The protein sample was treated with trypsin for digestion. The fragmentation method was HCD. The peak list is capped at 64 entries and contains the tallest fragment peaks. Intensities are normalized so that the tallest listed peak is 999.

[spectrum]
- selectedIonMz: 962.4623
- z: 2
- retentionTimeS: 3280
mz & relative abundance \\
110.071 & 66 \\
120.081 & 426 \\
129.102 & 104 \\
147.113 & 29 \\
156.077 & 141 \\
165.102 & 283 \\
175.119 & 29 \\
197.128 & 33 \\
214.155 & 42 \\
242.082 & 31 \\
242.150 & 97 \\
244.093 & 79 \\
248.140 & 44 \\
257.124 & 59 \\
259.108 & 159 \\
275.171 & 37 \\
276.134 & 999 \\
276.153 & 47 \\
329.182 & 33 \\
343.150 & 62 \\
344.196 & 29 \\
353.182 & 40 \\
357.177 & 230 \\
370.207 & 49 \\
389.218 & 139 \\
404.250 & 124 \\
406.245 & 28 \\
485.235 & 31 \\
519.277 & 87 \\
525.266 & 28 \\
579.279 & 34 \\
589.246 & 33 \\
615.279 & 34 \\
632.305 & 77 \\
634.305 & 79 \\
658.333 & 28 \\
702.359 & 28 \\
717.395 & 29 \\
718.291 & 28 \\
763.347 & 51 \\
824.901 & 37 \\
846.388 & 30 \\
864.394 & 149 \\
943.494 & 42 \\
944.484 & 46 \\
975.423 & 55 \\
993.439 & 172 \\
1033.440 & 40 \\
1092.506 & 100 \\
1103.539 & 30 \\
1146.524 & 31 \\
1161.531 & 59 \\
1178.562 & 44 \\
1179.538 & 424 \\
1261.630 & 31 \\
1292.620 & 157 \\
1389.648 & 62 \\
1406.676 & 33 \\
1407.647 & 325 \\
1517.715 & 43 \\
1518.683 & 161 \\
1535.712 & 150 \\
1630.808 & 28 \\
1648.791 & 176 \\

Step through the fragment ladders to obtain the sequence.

Precursor (2+) at m/z 962.4623: neutral mass 1922.910 Da.

y series, read from the C-terminus, starting from water plus a proton (19.018):
y1 147.113: +128.095 = K
y2 276.153: +129.040 = E
y3 404.250: +128.097 = K
y4 519.277: +115.027 = a mass that would fit D
y5 634.305: +115.028 = D
y6 763.347: +129.042 = E
y7 864.394: +101.047 = T
y8 993.439: +129.045 = E
y9 1092.506: +99.067 = V
y10 1179.538: +87.032 = S
y11 1292.620: +113.082 = L/I
y12 1407.647: +115.027 = D
y13 1535.712: +128.065 = Q
Between the last y ion and the whole peptide (MH+): 388.21 = residues not identified by this step

The b ladder begins at 1.007 (a proton) and is read from the N-terminus:
b2 276.134: +275.127 = tentatively F + Q, or K + M(+15.99), order unknown
b3 389.218: +113.084 = L/I
b5 632.305: +243.087 = tentatively D + Q, or E + N, or G + W, order unknown

These steps get as far as <275.127>LQDLSVETED<115.027>KEK, leaving the gaps open. Each L may be isoleucine.

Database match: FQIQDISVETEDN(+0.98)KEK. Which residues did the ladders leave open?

FQ accounts for the 275.127 gap (calc. 275.127).
N(+0.98) accounts for the 115.027 gap (calc. 115.027).
Whole peptide: calculated 1922.911 Da, measured 1922.910.

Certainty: 99%
Matched peaks:
276.134	b2
120.081	imm F
1179.538	y10
1407.647	y12
357.177	int IQD
993.439	y8
1518.683	y13-NH3
259.108	b2-NH3
1292.620	y11
1535.712	y13
864.394	y7
389.218	b3
404.250	y3
129.102	y1-H2O
1092.506	y9
242.150	int QI
519.277	y4
244.093	int QD
634.305	y5
632.305	b5
1389.648	y12-H2O
1161.531	y10-H2O
975.423	y8-H2O
763.347	y6
370.207	int QIQ
276.153	y2
248.140	a2
214.155	int QI-CO
615.279	b5-NH3
485.235	int QIQD
846.388	y7-H2O
147.113	y1